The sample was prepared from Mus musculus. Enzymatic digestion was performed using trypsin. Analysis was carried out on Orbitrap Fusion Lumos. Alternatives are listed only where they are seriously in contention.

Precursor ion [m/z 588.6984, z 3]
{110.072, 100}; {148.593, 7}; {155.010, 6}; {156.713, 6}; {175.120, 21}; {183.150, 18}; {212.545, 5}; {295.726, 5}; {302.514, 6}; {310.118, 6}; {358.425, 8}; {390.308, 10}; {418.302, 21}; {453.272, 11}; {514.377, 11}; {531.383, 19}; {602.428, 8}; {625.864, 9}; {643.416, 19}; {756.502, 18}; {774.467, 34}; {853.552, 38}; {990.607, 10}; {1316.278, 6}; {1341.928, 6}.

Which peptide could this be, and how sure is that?
* (+304.21)-LLAGDHPIELLLR: very high, 99%

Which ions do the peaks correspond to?
110.072: immonium H
175.120: y1
310.118: internal-GDH
390.308: a1
418.302: b1
453.272: internal-PIEL
514.377: y4
531.383: b2
602.428: b3
625.864: b9²⁺
643.416: y5
756.502: y6
774.467: b5
853.552: y7
990.607: y8

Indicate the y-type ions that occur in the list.
y1, y4, y5, y6, y7 and y8.